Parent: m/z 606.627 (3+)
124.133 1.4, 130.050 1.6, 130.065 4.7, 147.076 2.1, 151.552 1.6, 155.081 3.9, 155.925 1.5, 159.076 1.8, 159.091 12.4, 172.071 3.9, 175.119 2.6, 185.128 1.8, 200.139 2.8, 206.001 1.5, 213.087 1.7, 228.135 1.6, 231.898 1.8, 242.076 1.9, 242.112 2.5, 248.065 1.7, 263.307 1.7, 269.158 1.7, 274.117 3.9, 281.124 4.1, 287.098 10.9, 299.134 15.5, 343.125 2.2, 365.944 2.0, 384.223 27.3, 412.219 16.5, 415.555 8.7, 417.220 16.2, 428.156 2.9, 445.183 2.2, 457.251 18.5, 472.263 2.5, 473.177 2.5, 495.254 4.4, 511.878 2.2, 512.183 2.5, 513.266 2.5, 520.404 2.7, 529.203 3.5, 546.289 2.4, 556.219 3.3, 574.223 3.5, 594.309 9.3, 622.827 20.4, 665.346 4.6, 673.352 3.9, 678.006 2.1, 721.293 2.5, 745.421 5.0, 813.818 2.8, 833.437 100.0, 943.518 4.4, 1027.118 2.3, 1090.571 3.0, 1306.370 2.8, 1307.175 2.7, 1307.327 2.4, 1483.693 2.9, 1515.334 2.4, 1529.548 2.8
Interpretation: GNDWTPGSGIPAAHPNAR [confident]
Elemental formula: C78H116N26O25 | Matched intensity: 64% | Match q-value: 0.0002 | Protein match: Phosphoenolpyruvate carboxykinase [GTP] (pckG, A0A2K8UD43) | Protein positions: 374-391 | Precursor neutral mass: 1816.859 Da
Matched peaks:
m/z 833.44: y8
m/z 622.83: y13++
m/z 457.25: y4
m/z 412.22: internal-PGSGI
m/z 417.22: y8++
m/z 299.13: internal-PGSG
m/z 159.09: imm. W
m/z 287.10: b3
m/z 594.31: y5
m/z 665.35: y6
m/z 172.07: b2
m/z 673.35: y14++
m/z 155.08: internal-PG
m/z 574.22: b5
m/z 556.22: b5-H2O
m/z 1090.57: y11
m/z 175.12: y1
m/z 242.11: internal-PGS
m/z 473.18: b4
m/z 445.18: a4

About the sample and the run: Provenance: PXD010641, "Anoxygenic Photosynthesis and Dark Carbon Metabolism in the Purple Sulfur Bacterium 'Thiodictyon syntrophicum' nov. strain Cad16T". Sampled organism(s): Candidatus Thiodictyon syntrophicum str. Cad16. Conditions of this sample: strain: Cad16T; genome: GCA_002813775.1; material: cells from in situ dialysis bag culture; medium: autotrophic Pfennig's medium II; setting: Lake Cadagno chemocline, in situ. Cleavage enzyme: trypsin. MS2 spectra: HCD, acquired on Q Exactive.